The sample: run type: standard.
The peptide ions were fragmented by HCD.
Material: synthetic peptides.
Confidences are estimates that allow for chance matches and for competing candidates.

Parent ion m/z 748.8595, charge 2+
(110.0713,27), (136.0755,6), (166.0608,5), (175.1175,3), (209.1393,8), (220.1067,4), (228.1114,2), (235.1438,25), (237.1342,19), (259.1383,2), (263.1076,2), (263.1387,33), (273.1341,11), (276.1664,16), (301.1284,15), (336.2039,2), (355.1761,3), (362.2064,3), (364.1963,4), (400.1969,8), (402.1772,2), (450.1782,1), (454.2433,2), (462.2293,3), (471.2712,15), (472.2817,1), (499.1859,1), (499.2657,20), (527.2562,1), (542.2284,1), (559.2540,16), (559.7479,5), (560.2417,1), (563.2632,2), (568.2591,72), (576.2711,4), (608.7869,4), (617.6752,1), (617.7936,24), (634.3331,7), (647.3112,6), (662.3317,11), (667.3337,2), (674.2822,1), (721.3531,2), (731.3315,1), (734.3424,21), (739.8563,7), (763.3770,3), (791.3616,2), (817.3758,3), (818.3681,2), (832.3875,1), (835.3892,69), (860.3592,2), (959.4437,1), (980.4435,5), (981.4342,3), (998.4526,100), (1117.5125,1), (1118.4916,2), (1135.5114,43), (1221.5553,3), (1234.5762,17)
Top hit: YVVHYTSANGETR
Confidence: firm
Alternative assignments: -
Modified residues: none; Molecular formula: C65H97N19O22; Calculated monoisotopic mass: 1495.7056 Da; Explained intensity: 91%; Backbone bonds with an ion: 11 of 12; Measured neutral mass: 1495.704 Da; Residues the ladder does not order: G10-E11
Annotated peaks:
ion	m/z
immonium H	110.0713
immonium Y	136.0755
y1+	175.1175
VH-CO internal	209.1393
a2+	235.1438
VH internal	237.1342
y2-NH3+	259.1383
b2+	263.1387
HY-CO internal	273.1341
y2+	276.1664
HY internal	301.1284
VVH internal	336.2039
b3+	362.2064
VHY internal	400.1969
HYT internal	402.1772
y4+	462.2293
a4+	471.2712
b4+	499.2657
y10-NH3++	559.7479
y10++	568.2591
y5+	576.2711
y11-H2O++	608.7869
y11++	617.7936
a5+	634.3331
y6+	647.3112
b5+	662.3317
y12++	667.3337
y7+	734.3424
precursor-H2O++	739.8563
b6+	763.3770
y8-H2O+	817.3758
y8-NH3+	818.3681
y8+	835.3892
y9-H2O+	980.4435
y9-NH3+	981.4342
y9+	998.4526
y10-NH3+	1118.4916
y10+	1135.5114
b11+	1221.5553
y11+	1234.5762